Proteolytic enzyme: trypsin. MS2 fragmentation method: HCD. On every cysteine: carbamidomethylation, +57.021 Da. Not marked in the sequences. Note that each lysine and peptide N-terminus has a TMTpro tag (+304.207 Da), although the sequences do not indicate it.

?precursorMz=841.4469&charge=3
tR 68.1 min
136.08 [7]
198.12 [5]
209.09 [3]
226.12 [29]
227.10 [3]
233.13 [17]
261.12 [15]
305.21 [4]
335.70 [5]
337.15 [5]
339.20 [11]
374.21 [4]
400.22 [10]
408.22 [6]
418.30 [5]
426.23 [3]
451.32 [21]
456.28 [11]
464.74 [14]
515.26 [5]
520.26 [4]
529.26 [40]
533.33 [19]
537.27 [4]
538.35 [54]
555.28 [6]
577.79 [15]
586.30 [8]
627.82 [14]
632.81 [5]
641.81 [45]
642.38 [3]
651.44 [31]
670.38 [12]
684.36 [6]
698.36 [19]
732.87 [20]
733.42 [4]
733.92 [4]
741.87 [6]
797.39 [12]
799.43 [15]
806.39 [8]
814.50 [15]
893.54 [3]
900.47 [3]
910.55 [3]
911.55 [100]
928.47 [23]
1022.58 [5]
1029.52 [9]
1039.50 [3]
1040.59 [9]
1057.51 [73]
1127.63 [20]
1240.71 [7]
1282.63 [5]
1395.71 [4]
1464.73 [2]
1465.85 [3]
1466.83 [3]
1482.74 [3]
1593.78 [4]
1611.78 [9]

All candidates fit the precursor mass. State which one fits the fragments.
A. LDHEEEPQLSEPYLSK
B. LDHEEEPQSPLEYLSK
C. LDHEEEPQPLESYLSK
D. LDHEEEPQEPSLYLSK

Answer: A
Match counts for b and y ions: 29 for A, 20 for B, 20 for C and 20 for D.

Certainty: 99%
Explained peaks: 136.08 is imm. Y, 198.12 is internal PQ-CO, 209.09 is internal EP-H2O, 226.12 is internal PQ, 227.10 is internal EP, 233.13 is internal PY-CO, 261.12 is internal PY, 305.21 is cleaved tag, 335.70 is b3++, 339.20 is internal PQL, 374.21 is internal PYL, 400.22 is b4++, 418.30 is b1+, 426.23 is internal PQLS, 451.32 is y1+, 456.28 is y5++, 464.74 is b5++, 520.26 is b6-H2O++, 529.26 is b6++, 533.33 is b2+, 538.35 is y2+, 555.28 is internal PQLSE, 577.79 is b7++, 632.81 is b8-H2O++, 641.81 is b8++, 642.38 is a3+, 651.44 is y3+, 670.38 is b3+, 698.36 is b9++, 732.87 is b10-H2O++, 733.42 is y10++, 733.92 is y10++ 13C, 741.87 is b10++, 797.39 is b11-H2O++, 799.43 is b4+, 806.39 is b11++, 814.50 is y4+, 893.54 is y5-H2O+, 900.47 is a5+, 911.55 is y5+, 928.47 is b5+, 1022.58 is y6-H2O+, 1029.52 is a6+, 1039.50 is b6-H2O+, 1040.59 is y6+, 1057.51 is b6+, 1127.63 is y7+, 1240.71 is y8+, 1282.63 is b8+, 1395.71 is b9+, 1464.73 is b10-H2O+, 1482.74 is b10+, 1593.78 is b11-H2O+, 1611.78 is b11+